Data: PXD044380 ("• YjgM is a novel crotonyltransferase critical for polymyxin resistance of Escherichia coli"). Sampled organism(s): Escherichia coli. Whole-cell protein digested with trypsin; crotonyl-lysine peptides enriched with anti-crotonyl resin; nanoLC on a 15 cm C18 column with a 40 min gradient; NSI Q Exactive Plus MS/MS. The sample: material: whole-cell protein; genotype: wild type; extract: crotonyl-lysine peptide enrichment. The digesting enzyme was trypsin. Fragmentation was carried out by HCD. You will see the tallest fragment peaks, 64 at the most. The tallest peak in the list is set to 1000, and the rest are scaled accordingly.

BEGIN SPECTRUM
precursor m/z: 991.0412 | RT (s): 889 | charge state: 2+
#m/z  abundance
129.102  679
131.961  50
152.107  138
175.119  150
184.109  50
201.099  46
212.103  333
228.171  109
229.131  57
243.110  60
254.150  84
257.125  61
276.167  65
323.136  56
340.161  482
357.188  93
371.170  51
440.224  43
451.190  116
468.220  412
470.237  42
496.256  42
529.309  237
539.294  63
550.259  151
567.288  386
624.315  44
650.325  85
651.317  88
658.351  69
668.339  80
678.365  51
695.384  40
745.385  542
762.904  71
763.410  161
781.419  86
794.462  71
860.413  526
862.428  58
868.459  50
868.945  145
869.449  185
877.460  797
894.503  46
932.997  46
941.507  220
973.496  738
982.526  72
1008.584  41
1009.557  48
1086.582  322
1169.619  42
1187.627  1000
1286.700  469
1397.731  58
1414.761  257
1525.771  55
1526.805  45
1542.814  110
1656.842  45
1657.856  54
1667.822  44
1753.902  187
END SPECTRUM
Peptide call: VKPNQQVTIIDSEGK[+68.0262]TR
Match confidence: secure
Modified residues: crotonylation on K15 | Monoisotopic mass: 1980.0640 Da | Precursor mass error: +1.9 ppm | Bond coverage: 15 of 16 | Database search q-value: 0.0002
Peak annotations: y1 at 175.12 | y2 at 276.17 | y4 at 529.31 | y5 at 658.35 | y6 at 745.39 | y7 at 860.41 | y8 at 973.50 | y9 at 1086.58 | y10 at 1187.63 | y11 at 1286.70 | y12 at 1414.76 | y13 at 1542.81 | y14 at 1656.84 | y15 at 1753.90 | y15 2+ at 877.46 | y16 2+ at 941.51 | b2 at 228.17 | b6 at 695.38 | b9 at 1008.58 | y10-H2O at 1169.62 | y12-NH3 at 1397.73 | y13-H2O 2+ at 762.90 | y15-H2O 2+ at 868.46 | y15-NH3 2+ at 868.95 | y16-NH3 2+ at 933.00 | b6-NH3 at 678.37 | p-NH3 2+ at 982.53 | internal PN-CO at 184.11 | internal PN at 212.10 | internal QQ-CO at 229.13 | internal NQ at 243.11 | internal GK[+68.0262] at 254.15 | internal QQ at 257.13 | internal PNQ at 340.16 | internal NQQ at 371.17 | internal PNQQ at 468.22 | internal NQQV at 470.24 | internal PNQQV at 567.29 | internal PNQQVT at 668.34 | y15-NH3 2+ isotope at 869.45 | y14 isotope at 1657.86